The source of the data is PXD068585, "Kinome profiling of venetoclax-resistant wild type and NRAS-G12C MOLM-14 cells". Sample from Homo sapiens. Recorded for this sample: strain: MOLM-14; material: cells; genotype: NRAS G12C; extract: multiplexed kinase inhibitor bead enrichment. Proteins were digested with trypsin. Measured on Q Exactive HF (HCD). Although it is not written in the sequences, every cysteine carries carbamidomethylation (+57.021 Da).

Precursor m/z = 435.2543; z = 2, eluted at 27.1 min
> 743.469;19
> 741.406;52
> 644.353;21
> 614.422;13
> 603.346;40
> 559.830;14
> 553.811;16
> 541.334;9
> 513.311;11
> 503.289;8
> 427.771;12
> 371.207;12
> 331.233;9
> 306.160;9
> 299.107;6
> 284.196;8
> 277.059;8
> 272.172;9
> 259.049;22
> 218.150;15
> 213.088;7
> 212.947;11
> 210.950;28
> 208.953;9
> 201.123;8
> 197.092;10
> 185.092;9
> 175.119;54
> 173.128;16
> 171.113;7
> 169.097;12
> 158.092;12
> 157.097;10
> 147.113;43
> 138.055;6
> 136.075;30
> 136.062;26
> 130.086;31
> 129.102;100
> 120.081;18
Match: KPMQLPR
P(correct): 99%
Modified residues: none; Calculated mass: 868.4953 Da; Intensity explained: 22%; Bond coverage: 5 of 6; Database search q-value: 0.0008; Protein: Cyclin-dependent kinase 19 (CDK19, Q9BWU1); Residues: 119-125; Order not shown by the fragments: Q4-L5
Identified fragments:
m/z 175.119: y1
m/z 741.406: y6
m/z 644.353: y5
m/z 371.207: y6++
m/z 158.092: y1-NH3
m/z 513.311: y4
m/z 272.172: y2